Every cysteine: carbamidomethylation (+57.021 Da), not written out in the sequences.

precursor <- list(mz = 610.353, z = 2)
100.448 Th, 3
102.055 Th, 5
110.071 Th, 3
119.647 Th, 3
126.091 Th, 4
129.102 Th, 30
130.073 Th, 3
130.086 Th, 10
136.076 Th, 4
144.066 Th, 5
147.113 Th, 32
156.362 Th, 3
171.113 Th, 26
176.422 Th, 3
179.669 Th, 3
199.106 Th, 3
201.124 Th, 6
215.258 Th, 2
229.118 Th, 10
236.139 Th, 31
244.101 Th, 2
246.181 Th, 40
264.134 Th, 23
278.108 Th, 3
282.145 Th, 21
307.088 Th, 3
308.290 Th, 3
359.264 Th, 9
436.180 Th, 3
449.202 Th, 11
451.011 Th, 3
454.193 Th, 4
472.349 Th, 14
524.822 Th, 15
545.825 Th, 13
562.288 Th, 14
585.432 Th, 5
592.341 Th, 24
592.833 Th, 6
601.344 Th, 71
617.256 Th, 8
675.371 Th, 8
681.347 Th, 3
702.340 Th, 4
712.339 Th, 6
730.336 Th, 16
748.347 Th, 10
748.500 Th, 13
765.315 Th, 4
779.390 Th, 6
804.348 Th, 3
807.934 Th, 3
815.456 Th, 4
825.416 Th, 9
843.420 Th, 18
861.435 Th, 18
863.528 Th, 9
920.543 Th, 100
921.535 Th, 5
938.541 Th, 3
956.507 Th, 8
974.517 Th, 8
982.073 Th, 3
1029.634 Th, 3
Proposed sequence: (ac)-EKGDYILIVK
Match confidence: 0.99
Molecular formula: C57H94N12O17 | Calculated monoisotopic mass: 1218.6860 Da | Protein: Filamin-C (FLNC, Q14315) | Residues: 2700-2709 | Observed mass: 1218.691 Da
Assigned peaks: [(147.113, "y1"), (246.181, "y2"), (359.264, "y3"), (472.349, "y4"), (585.432, "y5"), (748.500, "y6"), (863.528, "y7"), (920.543, "y8"), (524.822, "y9(2+)"), (748.347, "b6"), (861.435, "b7"), (974.517, "b8"), (129.102, "y1-H2O"), (130.086, "y1-NH3"), (282.145, "b2-H2O"), (454.193, "b4-H2O"), (617.256, "b5-H2O"), (730.336, "b6-H2O"), (843.420, "b7-H2O"), (956.507, "b8-H2O"), (144.066, "a1"), (601.344, "precursor-H2O(2+)"), (449.202, "int. GDYI"), (102.055, "immonium E"), (136.076, "immonium Y")]

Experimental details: Organism of origin: Homo sapiens. Protease: trypsin. Frag. method: HCD.